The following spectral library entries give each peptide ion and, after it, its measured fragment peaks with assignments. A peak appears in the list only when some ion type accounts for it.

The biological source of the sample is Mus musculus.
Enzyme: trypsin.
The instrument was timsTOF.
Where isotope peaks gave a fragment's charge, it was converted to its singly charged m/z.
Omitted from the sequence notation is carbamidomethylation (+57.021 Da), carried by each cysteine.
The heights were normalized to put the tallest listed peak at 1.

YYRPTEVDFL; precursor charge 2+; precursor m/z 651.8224
add_peak(1171.5444, 0.05) (b9);
add_peak(1024.4729, 0.62) (b8);
add_peak(909.4453, 0.06) (b7);
add_peak(881.4496, 0.03) (a7);
add_peak(810.3765, 0.19) (b6);
add_peak(782.3862, 0.04) (a6);
add_peak(483.2342, 0.07) (b3);
add_peak(376.1874, 0.02) (y3-18);
add_peak(299.1399, 0.06) (a2);
add_peak(279.1702, 0.16) (y2);
add_peak(263.1028, 0.05) (internal DF);
add_peak(235.1076, 0.14) (internal DF-28);
add_peak(215.1032, 0.03) (internal VD);
add_peak(199.1080, 0.02) (internal PT);
add_peak(181.0974, 0.02) (internal PT-18);
add_peak(171.1127, 0.04) (internal PT-28);
add_peak(136.0758, 0.47) (Imm-Y);
add_peak(132.1019, 0.13) (y1);
add_peak(120.0811, 1.00) (Imm-F);
add_peak(102.0555, 0.06) (Imm-E)
Conf.: 98%